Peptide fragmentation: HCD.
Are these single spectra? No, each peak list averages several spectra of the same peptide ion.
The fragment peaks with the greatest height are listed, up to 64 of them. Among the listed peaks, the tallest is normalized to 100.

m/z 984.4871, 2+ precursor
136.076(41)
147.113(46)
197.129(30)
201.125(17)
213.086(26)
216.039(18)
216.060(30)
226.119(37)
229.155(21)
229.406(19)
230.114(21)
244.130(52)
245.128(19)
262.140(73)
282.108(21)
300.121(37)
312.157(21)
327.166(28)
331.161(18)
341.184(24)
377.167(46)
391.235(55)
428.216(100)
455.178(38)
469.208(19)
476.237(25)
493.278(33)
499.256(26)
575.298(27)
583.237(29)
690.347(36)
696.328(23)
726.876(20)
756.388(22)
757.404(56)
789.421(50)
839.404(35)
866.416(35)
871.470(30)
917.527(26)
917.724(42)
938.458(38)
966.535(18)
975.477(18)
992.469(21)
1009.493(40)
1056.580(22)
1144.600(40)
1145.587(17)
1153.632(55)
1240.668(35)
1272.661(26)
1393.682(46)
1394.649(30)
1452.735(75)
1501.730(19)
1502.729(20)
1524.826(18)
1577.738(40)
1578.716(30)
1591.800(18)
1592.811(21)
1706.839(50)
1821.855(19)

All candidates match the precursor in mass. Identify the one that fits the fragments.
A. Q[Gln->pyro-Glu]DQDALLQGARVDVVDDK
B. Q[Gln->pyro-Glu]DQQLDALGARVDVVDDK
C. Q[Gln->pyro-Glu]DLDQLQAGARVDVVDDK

C fits best. For the b and y ions, the match counts are 12 for A, 12 for B and 16 for C.

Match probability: 99%
Ion assignments:
ion	m/z
y1	147.113
y2-H2O	244.130
y2	262.140
a3	312.157
y3	377.167
b4	455.178
y4	476.237
y5	575.298
b5	583.237
b6	696.328
y14++	757.404
y16++	871.470
parent-H2O++	975.477
y11	1144.600
y11 M+1	1145.587
y12	1272.661
b13	1393.682
b15	1591.800
b15 M+1	1592.811
b16	1706.839
b17	1821.855